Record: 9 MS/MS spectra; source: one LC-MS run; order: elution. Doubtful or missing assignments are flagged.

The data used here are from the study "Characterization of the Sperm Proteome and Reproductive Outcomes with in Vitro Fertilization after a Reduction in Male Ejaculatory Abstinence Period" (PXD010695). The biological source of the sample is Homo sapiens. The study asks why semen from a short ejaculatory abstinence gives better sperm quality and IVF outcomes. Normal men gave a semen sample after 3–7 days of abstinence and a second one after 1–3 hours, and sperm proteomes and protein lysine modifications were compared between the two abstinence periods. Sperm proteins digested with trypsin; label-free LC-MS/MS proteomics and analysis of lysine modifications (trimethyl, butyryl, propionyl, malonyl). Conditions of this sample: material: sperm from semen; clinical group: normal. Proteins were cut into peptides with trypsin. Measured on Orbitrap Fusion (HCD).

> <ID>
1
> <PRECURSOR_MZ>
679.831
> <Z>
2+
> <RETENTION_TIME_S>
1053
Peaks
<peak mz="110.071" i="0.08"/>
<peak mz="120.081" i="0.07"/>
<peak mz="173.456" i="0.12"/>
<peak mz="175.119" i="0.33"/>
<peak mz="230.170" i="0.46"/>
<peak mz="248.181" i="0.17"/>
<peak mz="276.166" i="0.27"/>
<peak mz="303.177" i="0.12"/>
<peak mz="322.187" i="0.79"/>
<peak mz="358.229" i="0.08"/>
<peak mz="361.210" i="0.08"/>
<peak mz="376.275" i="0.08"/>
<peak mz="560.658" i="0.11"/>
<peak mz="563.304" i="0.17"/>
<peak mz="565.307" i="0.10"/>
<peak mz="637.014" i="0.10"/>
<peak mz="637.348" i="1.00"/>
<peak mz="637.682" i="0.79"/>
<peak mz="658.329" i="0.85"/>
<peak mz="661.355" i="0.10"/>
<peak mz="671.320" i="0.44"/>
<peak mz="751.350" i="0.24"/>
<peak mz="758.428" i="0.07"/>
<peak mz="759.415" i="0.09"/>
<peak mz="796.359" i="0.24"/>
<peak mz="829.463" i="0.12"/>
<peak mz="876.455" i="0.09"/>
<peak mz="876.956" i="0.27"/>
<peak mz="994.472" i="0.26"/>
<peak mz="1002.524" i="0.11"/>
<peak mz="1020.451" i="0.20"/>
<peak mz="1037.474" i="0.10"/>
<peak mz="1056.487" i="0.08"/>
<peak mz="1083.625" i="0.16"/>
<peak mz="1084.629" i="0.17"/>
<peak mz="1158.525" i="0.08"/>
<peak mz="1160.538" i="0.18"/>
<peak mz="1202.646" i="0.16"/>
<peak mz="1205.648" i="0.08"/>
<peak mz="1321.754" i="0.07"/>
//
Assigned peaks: y(1) +R 175.119 | y(2) +Q 303.177 | y(6) 796.359 | b(3) +(+229.16)-AFN(+0.98) 563.304 | b(7) 1056.487 | precursor-17^2+ 671.320 | imm(F) 120.081 | cleaved tag 230.170
Peptide: (+229.16)-AFN(+0.98)SNYEQR
Probability correct: 45%
Other possibilities: another sequence or form - 55%

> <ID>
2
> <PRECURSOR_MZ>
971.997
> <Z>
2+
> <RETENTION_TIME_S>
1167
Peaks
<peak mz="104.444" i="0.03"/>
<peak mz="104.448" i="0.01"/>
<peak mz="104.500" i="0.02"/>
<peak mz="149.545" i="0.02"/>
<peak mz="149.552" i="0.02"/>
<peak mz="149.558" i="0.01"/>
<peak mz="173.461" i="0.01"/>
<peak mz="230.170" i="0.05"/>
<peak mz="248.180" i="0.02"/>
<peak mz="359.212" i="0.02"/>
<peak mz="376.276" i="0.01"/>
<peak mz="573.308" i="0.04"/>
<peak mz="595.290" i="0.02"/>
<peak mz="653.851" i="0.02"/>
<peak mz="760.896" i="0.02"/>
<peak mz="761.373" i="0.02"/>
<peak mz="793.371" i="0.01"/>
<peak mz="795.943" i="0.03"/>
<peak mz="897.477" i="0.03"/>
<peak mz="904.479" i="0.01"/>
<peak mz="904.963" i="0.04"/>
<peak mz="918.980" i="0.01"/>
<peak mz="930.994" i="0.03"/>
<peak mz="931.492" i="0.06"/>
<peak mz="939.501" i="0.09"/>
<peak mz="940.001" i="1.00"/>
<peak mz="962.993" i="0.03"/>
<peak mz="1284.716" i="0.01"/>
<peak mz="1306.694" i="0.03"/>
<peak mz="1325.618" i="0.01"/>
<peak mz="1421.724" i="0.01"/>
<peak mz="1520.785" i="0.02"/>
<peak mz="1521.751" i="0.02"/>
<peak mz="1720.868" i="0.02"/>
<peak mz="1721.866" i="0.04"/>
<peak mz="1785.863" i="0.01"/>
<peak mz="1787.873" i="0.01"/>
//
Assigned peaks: y(1) +K(+229.16) 376.276 | b(1) +(+229.16)-E 359.212 | b(3) +VD 573.308 | b(9) 1325.618 | y(9)-64 1306.694 | y(10)-64 1421.724 | y(11)-64 1520.785 | precursor-64^2+ 940.001 | precursor-18^2+ 962.993 | cleaved tag 230.170
Peptide: (+229.16)-EVDEQM(+15.99)LNVQNK(+229.16), carrying a sodium ion in place of a proton (+21.982 Da) at an undetermined site
Probability correct: 40%
Other possibilities: another sequence or form - 60%

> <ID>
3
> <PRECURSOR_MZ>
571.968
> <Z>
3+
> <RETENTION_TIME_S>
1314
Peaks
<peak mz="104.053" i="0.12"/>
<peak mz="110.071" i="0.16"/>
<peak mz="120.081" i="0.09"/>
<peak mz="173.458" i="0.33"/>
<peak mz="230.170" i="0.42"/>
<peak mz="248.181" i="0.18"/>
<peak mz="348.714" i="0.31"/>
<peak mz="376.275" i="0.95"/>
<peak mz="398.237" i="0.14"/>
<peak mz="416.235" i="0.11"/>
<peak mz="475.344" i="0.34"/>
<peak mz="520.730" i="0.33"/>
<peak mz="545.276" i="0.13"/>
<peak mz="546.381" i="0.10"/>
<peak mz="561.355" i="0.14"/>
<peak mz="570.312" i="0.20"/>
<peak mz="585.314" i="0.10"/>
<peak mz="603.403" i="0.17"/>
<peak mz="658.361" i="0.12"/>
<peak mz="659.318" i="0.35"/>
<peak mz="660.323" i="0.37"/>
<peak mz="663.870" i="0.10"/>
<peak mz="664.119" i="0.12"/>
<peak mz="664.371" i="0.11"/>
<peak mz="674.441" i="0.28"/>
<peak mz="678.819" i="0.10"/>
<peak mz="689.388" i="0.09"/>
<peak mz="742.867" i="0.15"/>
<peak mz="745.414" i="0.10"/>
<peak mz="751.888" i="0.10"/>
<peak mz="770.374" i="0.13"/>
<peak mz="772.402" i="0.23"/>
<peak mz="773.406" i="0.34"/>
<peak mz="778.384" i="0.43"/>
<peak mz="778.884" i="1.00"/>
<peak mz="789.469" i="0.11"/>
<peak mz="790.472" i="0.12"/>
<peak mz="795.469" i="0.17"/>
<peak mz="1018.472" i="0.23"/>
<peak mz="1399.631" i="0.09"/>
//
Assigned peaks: y(1) +K(+229.16) 376.275 | y(2) +V 475.344 | y(3) +Q 603.403 | y(4) +A 674.441 | y(8)^2+ 585.314 | b(2) +(+229.16)-GE 416.235 | b(3) +E 545.276 | b(4) +N 659.318 | b(5) +L 772.402 | imm(M) 104.053 | cleaved tag 230.170
Peptide: (+229.16)-GEENLMDAQVK(+229.16) with a sodium ion in place of a proton (+21.982 Da); the site is not settled
Probability correct: 90%

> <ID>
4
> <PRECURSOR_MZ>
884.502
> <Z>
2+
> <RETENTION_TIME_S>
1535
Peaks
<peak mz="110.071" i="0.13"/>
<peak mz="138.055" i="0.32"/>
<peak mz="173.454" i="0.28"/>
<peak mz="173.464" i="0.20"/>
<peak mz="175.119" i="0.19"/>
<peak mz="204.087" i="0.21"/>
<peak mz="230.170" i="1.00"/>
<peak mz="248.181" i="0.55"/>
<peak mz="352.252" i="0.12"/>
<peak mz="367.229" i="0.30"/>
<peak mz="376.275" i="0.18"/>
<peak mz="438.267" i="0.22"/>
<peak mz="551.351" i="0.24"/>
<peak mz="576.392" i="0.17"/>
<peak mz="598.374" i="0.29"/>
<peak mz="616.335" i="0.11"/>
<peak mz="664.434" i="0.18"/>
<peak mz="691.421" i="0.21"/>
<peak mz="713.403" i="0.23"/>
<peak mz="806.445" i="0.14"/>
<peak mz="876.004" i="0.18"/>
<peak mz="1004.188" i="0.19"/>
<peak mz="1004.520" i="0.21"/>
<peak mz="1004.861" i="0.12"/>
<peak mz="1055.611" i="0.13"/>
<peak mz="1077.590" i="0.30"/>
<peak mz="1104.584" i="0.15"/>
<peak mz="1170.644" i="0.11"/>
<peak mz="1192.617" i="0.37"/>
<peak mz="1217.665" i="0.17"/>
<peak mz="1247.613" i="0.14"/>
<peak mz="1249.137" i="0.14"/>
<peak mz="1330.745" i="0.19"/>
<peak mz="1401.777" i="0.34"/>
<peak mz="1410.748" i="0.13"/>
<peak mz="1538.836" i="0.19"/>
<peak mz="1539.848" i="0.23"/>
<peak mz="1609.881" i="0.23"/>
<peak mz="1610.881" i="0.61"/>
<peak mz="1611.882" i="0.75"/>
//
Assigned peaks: y(1) +K(+229.16) 376.275 | y(3) +LS 576.392 | y(4) +D 691.421 | y(7) +IYD(+21.98) 1104.584 | y(8) +I 1217.665 | y(9) +L 1330.745 | y(10) +A 1401.777 | b(1) +(+229.16)-H 367.229 | b(2) +A 438.267 | b(3) +L 551.351 | b(4) +I 664.434 | b(7) +IYD(+21.98) 1077.590 | b(8) +D 1192.617 | imm(H) 110.071 | cleaved tag 230.170
Peptide: (+229.16)-HALIIYDDLSK(+229.16), carrying a sodium ion in place of a proton (+21.982 Da) at an undetermined site
Probability correct: 90%

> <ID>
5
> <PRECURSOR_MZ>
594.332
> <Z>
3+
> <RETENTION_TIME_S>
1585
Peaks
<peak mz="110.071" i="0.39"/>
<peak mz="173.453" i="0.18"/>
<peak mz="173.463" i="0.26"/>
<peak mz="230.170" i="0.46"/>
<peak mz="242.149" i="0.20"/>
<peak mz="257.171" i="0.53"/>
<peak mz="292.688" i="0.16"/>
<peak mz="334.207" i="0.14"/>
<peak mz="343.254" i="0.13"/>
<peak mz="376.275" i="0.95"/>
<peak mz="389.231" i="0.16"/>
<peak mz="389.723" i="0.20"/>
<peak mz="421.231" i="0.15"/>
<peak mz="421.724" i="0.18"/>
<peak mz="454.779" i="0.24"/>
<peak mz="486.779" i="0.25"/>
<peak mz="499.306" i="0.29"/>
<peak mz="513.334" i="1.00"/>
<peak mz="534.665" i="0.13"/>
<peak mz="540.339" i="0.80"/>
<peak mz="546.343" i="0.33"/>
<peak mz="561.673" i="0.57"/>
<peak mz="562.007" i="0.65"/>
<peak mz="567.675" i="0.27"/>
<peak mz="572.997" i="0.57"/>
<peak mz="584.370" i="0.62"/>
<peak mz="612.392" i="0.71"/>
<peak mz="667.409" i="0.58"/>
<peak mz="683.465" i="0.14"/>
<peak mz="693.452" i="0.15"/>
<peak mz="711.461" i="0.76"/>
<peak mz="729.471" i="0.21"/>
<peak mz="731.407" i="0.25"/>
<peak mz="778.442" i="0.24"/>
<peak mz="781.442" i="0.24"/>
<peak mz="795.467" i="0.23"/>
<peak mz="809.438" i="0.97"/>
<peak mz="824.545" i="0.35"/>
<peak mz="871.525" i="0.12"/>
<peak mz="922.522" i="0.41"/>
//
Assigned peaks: y(1) +K(+229.16) 376.275 | y(2) +H 513.334 | y(2)^2+ 257.171 | y(3) +A 584.370 | y(3)^2+ 292.688 | y(4) +M(+15.99) 731.407 | y(6)^2+ +IQ 486.779 | b(1) +(+229.16)-L 343.254 | b(5) 809.438 | b(6) +I 922.522 | y(4)-64 667.409 | y(5)-64 795.467 | y(5)-17^2+ 421.724 | y(6)-64^2+ 454.779 | b(3)-98 499.306 | b(4)-98 612.392 | b(5)-98 711.461 | b(6)-98 824.545 | a(5) 781.442 | precursor-98^3+ 561.673 | precursor-64^3+ 572.997 | int IQ 242.149 | imm(H) 110.071 | cleaved tag 230.170 | precursor-98^3+ isotope 562.007
Peptide: (+229.16)-LSS(+79.97)LVIQM(+15.99)AHK(+229.16)
Probability correct: 55%
Other possibilities: (+229.16)-LS(+79.97)SLVIQM(+15.99)AHK(+229.16) - 45%
The doubt is over which residue is modified.

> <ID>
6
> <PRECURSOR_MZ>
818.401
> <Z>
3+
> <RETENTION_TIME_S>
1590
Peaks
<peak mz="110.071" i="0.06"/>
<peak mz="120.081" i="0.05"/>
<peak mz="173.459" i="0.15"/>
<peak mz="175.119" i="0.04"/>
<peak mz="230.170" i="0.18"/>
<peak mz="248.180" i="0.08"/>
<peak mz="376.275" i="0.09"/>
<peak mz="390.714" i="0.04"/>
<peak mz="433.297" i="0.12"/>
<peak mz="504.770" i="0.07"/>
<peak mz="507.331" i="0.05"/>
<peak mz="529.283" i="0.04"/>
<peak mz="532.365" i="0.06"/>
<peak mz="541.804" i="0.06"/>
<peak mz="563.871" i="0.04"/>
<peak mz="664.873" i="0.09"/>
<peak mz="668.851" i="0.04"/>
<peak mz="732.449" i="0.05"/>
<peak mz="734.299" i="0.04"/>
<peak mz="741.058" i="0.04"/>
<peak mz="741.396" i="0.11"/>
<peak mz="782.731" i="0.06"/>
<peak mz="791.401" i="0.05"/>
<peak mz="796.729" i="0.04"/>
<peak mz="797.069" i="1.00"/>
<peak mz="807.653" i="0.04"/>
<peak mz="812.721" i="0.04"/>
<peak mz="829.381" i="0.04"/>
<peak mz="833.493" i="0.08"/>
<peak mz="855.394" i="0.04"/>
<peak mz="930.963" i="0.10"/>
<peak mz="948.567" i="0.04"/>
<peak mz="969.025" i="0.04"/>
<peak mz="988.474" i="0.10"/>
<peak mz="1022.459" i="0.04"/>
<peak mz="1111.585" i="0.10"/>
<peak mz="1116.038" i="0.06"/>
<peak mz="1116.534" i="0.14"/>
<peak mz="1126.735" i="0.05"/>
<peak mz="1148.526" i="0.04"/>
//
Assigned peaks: y(1) +K(+229.16) 376.275 | y(2) +G 433.297 | y(3) +V 532.365 | y(5) +AE 732.449 | y(6) +T 833.493 | y(15)^2+ 930.963 | y(16)^2+ +D 988.474 | b(3)-64 529.283 | precursor-64^3+ 797.069 | precursor-17^3+ 812.721 | imm(F) 120.081 | cleaved tag 230.170
Peptide: (+229.16)-M(+15.99)TDSFTEQADQVTAEVGK(+229.16) plus a sodium ion in place of a proton (+21.982 Da), site not determined
Probability correct: 40%
Other possibilities: another sequence or form - 60%

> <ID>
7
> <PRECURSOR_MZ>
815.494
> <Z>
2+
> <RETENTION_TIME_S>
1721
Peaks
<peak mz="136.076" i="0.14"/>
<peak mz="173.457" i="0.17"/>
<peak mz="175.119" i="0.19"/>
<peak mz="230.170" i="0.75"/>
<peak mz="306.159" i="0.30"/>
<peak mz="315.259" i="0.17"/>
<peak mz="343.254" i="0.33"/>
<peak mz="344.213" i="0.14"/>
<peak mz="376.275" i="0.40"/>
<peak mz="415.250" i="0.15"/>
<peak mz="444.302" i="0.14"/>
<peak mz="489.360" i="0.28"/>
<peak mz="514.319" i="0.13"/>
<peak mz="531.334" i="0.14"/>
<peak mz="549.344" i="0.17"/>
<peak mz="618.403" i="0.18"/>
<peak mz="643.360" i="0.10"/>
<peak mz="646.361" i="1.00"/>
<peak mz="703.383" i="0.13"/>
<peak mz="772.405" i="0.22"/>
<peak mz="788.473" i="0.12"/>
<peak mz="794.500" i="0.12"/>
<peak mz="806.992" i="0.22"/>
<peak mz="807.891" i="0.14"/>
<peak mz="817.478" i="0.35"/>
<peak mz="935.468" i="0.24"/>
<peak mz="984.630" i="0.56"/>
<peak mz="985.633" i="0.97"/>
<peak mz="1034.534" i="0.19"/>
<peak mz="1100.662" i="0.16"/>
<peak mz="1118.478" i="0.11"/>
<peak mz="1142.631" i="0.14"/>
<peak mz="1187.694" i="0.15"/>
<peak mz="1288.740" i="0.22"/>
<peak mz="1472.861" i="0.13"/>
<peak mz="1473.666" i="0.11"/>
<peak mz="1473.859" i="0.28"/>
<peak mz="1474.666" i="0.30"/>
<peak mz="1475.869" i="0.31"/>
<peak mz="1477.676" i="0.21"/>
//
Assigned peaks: y(1) +K(+229.16) 376.275 | y(2) +L 489.360 | y(3) +E 618.403 | y(7) 984.630 | b(1) +(+229.16)-L 343.254 | b(2) +T 444.302 | b(3) +S 531.334 | b(4) +N(+0.98) 646.361 | b(5) +G 703.383 | a(1) 315.259 | cleaved tag 230.170
Peptide: (+229.16)-LTSN(+0.98)GLPVELK(+229.16)
Probability correct: 99%
Explained intensity: 40%
Cleavages seen: 8 of 10

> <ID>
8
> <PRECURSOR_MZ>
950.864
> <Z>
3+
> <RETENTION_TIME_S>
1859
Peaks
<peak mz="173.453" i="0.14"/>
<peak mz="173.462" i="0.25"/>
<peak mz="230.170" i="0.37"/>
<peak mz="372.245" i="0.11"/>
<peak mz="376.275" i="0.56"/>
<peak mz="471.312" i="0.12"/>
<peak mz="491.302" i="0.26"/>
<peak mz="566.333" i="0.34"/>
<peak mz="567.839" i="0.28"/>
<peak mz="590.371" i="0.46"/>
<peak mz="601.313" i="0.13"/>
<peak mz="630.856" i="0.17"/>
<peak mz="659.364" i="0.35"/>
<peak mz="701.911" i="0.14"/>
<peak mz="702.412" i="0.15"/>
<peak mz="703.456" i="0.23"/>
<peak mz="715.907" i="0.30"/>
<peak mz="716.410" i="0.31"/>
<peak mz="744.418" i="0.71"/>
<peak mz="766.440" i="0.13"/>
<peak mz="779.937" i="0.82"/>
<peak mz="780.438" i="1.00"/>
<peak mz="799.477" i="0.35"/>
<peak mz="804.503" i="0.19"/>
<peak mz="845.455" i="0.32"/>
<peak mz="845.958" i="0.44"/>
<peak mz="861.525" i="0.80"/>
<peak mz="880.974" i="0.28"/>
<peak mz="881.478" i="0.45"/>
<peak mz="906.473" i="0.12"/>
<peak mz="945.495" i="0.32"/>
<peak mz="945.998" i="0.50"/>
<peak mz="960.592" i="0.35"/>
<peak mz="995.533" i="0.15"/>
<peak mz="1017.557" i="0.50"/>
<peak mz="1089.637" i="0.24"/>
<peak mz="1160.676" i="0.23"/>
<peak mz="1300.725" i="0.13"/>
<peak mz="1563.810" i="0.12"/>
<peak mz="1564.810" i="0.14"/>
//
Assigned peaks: y(1) +K(+229.16) 376.275 | y(2) +D 491.302 | y(3) +V 590.371 | y(4) +I 703.456 | y(5) +T 804.503 | y(6) +G 861.525 | y(7) +V 960.592 | y(8) +E 1089.637 | y(9) +A 1160.676 | b(6)^2+ 566.333 | b(7)^2+ +E 630.856 | b(8)^2+ +G 659.364 | b(9)^2+ +L 715.907 | b(10)^2+ +G 744.418 | b(11)^2+ +A 779.937 | b(12)^2+ +M 845.455 | b(13)^2+ +A 880.974 | b(14)^2+ +E 945.495 | cleaved tag 230.170 | b(9)^2+ isotope 716.410 | b(11)^2+ isotope 780.438 | b(12)^2+ isotope 845.958 | b(13)^2+ isotope 881.478 | b(14)^2+ isotope 945.998
Peptide: (+229.16)-K(+229.16)LVC(+57.02)GDEGLGAMAEVGTIVDK(+229.16) with an M+1 precursor
Probability correct: 99%
Explained intensity: 77%
Cleavages seen: 15 of 20

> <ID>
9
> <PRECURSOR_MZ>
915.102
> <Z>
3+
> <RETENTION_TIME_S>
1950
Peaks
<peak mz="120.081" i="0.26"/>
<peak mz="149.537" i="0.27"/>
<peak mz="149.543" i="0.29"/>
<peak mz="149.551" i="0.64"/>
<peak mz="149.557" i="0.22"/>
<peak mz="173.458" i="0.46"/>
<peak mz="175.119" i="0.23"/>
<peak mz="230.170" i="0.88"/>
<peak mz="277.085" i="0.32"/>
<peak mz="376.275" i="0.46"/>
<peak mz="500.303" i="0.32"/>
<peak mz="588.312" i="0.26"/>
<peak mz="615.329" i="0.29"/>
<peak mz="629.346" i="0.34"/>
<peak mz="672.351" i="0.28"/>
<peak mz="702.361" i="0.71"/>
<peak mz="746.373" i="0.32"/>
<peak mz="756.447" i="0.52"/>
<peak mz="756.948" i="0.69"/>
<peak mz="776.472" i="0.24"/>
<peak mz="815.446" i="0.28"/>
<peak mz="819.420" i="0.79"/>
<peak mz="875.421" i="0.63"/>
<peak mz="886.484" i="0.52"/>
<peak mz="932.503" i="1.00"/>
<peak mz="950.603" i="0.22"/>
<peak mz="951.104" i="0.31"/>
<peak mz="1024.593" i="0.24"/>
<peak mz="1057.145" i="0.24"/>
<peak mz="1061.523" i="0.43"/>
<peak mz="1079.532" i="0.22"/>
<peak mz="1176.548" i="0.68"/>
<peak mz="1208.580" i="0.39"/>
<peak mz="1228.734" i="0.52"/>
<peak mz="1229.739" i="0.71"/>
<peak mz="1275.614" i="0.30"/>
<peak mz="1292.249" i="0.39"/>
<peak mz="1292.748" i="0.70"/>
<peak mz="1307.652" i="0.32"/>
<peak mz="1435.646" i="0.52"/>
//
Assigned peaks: y(1) +R 175.119 | y(5) 588.312 | y(7) +SA 746.373 | y(8) +E 875.421 | y(10) +SV 1061.523 | y(11) +D 1176.548 | y(12) +V 1275.614 | y(13) +C(+57.02) 1435.646 | b(4) 500.303 | b(5) +N(+0.98) 615.329 | b(6) +G 672.351 | b(7) +F 819.420 | b(8) +L 932.503 | b(9) +M(+15.99) 1079.532 | b(10) +E 1208.580 | b(11) +V 1307.652 | int M(+15.99)E 277.085 | imm(F) 120.081 | cleaved tag 230.170
Peptide: (+229.16)-AGAAN(+0.98)GFLM(+15.99)EVC(+57.02)VDSVESAVNAER with an M+1 precursor
Probability correct: 90%
Explained intensity: 48%
Cleavages seen: 15 of 23